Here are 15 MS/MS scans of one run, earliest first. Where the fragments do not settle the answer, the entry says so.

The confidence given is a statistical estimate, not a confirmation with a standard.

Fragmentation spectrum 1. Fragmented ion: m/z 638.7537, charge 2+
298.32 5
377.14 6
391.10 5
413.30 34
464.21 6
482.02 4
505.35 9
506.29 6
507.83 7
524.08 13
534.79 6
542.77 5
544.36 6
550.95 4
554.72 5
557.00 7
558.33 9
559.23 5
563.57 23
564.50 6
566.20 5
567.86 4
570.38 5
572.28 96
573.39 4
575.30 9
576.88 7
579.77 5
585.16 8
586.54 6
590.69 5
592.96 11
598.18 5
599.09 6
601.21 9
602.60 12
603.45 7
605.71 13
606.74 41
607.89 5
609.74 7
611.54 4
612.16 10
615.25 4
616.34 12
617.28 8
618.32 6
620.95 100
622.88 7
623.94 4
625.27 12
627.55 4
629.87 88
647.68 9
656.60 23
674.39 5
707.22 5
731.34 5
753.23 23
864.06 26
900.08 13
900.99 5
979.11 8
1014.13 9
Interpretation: not identified

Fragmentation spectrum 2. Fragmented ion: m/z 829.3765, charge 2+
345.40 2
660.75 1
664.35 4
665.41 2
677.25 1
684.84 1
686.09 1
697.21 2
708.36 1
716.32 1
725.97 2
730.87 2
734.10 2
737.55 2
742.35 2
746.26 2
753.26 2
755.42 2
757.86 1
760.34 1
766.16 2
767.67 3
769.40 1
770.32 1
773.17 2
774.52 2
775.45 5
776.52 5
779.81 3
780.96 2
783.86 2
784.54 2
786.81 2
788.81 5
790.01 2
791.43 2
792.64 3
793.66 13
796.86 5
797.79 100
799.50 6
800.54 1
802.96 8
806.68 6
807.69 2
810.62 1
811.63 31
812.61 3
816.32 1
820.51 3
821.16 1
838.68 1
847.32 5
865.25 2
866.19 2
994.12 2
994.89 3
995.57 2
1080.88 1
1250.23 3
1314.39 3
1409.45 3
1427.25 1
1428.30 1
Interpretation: no peptide assigned

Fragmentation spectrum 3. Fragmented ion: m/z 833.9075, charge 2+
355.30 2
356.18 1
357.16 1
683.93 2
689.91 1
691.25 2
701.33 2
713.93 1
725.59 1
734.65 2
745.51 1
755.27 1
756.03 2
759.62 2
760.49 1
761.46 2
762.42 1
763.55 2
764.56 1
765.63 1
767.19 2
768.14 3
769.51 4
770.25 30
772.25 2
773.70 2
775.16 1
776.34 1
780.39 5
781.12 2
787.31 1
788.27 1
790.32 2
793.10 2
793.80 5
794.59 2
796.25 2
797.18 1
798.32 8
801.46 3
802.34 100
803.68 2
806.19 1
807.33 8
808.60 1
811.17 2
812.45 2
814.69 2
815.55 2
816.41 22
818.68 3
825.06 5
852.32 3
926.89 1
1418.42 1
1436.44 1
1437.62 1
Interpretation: none found

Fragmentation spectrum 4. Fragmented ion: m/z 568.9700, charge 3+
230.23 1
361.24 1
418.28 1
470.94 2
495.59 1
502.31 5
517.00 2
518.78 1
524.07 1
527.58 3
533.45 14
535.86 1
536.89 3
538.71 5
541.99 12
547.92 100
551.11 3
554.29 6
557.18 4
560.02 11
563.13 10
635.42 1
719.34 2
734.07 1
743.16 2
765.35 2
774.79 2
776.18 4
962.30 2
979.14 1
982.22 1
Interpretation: not identified

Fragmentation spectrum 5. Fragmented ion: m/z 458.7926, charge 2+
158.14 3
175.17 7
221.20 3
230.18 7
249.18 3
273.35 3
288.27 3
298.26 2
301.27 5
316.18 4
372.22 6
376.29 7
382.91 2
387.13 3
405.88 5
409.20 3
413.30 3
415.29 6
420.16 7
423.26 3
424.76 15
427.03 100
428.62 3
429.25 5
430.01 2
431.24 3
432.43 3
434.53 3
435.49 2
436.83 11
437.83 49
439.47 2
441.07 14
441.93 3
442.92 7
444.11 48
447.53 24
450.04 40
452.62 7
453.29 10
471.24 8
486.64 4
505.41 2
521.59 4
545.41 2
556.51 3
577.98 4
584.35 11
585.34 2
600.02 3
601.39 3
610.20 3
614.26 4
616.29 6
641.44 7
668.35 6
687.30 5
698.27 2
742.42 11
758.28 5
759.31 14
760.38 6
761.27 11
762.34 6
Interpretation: [TMT6plex]-AAVLGTR [low, 60%]; alternatively [TMT6plex]-AAVIGTR [very low, 10%]
Mass alone cannot separate the I and L versions.
Identified fragments (first sequence): 175.17 = y1 +R, 616.29 = y6, 372.22 = b2 +[TMT6plex]-AA, 471.24 = b3 +V, 584.35 = b4 +L, 641.44 = b5 +G, 742.42 = b6 +T, 429.25 = y4-NH3, 453.29 = b3-H2O, 450.04 = parent-H2O(2+), 585.34 = b4+i

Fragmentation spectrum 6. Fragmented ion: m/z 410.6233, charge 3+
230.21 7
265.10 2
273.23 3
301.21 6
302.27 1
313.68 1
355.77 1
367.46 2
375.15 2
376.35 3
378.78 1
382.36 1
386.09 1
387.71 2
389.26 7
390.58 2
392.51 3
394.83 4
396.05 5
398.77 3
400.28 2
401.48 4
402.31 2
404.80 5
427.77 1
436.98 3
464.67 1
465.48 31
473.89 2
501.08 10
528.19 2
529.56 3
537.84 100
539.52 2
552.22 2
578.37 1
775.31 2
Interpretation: none found

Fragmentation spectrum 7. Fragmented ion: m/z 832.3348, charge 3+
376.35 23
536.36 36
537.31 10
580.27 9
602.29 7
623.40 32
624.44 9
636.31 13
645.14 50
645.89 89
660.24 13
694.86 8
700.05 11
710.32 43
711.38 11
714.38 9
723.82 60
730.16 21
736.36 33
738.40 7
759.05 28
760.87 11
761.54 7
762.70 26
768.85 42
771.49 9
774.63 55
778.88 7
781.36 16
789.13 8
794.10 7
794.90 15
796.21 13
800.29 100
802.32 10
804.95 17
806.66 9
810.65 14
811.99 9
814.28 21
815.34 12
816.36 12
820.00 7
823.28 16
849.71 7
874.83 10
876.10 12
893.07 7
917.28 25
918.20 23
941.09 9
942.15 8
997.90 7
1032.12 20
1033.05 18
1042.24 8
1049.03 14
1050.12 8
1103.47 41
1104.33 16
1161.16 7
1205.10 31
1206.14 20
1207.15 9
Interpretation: unassigned

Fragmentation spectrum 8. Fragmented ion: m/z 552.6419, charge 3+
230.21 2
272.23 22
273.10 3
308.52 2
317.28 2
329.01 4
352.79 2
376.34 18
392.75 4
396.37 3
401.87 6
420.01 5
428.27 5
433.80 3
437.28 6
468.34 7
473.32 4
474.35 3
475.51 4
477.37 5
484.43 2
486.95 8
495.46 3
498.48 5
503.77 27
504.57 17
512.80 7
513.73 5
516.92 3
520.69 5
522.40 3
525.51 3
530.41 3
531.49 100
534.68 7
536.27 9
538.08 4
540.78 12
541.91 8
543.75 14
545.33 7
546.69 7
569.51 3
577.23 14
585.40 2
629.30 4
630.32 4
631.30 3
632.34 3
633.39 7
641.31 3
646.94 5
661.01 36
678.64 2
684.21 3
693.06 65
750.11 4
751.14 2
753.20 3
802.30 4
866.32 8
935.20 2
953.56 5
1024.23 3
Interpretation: unassigned

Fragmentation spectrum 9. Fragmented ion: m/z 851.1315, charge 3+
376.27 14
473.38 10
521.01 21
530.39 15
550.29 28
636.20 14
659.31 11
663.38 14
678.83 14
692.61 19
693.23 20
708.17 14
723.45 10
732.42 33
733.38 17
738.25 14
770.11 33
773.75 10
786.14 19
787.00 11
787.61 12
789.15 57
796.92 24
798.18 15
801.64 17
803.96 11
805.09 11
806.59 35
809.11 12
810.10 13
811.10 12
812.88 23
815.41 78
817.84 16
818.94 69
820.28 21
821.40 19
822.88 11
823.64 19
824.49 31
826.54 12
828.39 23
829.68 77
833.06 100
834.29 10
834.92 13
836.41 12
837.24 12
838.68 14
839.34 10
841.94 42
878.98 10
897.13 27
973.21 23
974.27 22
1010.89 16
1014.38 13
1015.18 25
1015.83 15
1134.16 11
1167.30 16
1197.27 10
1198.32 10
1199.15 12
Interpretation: none found

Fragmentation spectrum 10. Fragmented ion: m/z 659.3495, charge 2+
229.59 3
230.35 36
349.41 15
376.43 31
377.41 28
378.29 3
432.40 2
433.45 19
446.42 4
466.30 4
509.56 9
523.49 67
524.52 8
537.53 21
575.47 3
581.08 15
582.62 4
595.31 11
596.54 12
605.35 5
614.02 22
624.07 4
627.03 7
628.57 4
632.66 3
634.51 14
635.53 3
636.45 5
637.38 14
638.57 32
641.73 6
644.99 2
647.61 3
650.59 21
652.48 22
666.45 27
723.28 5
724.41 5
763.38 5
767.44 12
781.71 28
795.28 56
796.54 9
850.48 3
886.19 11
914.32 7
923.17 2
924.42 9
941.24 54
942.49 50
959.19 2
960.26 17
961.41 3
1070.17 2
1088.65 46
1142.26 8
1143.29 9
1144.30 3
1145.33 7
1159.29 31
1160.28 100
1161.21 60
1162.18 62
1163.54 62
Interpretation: [TMT6plex]-FAM[Oxidation]AEM[Oxidation]K[TMT6plex] [low, 40%]
Identified fragments: 376.43 = y1 +K[TMT6plex], 523.49 = y2 +M[Oxidation], 652.48 = y3 +E, 941.24 = y6 +AM[Oxidation]A, 595.31 = b3 +[TMT6plex]-FAM[Oxidation], 666.45 = b4 +A, 795.28 = b5 +E, 634.51 = y3-H2O, 349.41 = a1, 767.44 = a5, 924.42 = b6-H2O or y6-NH3, 650.59 = parent-H2O(2+), 524.52 = y2+i

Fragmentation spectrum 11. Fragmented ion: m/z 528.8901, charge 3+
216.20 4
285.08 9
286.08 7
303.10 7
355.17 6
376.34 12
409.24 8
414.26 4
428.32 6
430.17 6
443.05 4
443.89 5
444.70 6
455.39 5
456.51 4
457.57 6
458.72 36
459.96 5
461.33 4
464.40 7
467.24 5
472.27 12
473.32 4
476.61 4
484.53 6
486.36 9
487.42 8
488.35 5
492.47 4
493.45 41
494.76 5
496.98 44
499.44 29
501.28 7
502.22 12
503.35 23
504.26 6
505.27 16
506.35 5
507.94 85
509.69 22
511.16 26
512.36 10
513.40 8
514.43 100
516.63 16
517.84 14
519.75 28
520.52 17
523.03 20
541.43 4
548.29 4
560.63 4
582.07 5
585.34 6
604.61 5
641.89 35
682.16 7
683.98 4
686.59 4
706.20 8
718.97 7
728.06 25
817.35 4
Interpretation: unassigned

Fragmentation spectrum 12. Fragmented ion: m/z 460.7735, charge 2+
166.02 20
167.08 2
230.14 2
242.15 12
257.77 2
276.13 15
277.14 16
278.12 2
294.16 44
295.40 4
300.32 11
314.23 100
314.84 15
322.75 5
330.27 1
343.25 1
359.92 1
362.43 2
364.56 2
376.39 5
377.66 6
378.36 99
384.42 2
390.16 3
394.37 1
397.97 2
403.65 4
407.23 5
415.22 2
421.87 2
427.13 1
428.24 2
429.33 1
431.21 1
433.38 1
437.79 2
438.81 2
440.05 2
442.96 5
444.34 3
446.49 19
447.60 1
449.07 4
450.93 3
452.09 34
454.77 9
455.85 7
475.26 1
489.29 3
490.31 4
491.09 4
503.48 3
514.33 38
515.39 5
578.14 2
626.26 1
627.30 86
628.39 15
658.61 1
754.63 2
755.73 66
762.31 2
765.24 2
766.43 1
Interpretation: none found

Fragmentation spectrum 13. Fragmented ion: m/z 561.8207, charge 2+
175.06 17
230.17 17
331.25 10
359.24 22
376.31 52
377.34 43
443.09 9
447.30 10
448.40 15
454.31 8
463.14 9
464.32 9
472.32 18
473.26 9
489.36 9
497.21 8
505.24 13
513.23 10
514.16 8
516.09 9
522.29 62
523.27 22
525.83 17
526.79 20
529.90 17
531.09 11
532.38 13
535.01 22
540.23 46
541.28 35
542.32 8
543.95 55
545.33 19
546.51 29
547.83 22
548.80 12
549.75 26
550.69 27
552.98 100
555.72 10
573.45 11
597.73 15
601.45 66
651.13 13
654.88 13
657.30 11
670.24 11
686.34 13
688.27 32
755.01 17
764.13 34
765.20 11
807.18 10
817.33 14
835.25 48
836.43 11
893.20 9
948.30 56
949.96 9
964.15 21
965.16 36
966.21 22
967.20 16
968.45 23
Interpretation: [TMT6plex]-ELESFLR [fairly high, 85%]
Identified fragments: 175.06 = y1 +R, 522.29 = y4 +SFL, 651.13 = y5 +E, 764.13 = y6 +L, 359.24 = b1 +[TMT6plex]-E, 472.32 = b2 +L, 601.45 = b3 +E, 688.27 = b4 +S, 835.25 = b5 +F, 948.30 = b6 +L, 454.31 = b2-H2O, 670.24 = b4-H2O, 817.33 = b5-H2O, 331.25 = a1, 552.98 = parent-H2O(2+), 523.27 = y4+i, 765.20 = y6+i, 836.43 = b5+i

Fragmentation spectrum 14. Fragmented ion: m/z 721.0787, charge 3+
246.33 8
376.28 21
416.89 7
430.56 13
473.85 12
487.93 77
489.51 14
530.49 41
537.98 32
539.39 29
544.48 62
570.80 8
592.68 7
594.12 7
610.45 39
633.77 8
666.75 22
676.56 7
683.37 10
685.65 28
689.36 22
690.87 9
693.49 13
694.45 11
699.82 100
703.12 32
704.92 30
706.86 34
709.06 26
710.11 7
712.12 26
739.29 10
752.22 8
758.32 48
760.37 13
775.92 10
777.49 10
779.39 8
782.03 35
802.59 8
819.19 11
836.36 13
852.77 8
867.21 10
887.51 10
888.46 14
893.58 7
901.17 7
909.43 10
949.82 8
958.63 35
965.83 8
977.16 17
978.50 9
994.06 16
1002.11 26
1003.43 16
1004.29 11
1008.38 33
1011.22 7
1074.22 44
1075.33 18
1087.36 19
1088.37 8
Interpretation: [TMT6plex]-C[Carbamidomethyl]K[TMT6plex]LNLPPYLTQEAR [medium, 75%]
Identified fragments: 977.16 = y8, 489.51 = y8(2+), 1074.22 = y9 +P, 537.98 = y9(2+), 594.12 = y10(2+) +L, 430.56 = b3(2+) +[TMT6plex]-C[Carbamidomethyl]K[TMT6plex]L, 487.93 = b4(2+) +N, 1087.36 = b5 +L, 544.48 = b5(2+), 592.68 = b6(2+) +P, 779.39 = b9(2+) +PYL, 893.58 = b11(2+) +TQ, 958.63 = b12(2+) +E, 994.06 = b13(2+) +A, 1075.33 = y9+i, 1088.37 = b5+i

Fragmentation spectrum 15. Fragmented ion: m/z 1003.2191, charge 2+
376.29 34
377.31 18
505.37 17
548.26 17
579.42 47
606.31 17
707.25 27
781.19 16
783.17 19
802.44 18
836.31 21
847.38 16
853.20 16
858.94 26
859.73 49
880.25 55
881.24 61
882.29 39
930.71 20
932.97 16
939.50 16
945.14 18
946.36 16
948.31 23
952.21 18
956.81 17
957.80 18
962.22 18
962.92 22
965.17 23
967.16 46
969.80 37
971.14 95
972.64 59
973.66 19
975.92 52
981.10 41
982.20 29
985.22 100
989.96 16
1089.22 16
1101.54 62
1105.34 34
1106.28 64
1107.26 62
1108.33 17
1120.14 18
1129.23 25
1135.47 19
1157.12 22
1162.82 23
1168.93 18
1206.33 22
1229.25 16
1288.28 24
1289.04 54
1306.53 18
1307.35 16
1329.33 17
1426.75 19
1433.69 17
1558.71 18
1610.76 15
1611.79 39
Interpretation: unassigned

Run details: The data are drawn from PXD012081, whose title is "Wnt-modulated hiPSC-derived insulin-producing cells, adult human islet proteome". organism=Homo sapiens. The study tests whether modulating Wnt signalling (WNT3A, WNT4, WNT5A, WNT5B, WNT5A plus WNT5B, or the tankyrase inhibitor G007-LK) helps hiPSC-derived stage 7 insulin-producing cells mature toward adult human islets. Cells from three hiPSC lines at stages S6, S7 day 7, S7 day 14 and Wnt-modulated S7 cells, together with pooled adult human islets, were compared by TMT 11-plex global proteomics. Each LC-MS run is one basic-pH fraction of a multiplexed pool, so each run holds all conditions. Sample details: run type: fraction series; material: hiPSC-derived pancreatic endocrine cells and adult pancreatic islets (mixed in TMT pool); extract: basic pH reversed-phase peptide fraction. Proteolysis: trypsin. The spectra come from Orbitrap Fusion, and fragmentation was by CID. MS2 resolution: low (0.5 m/z tolerance).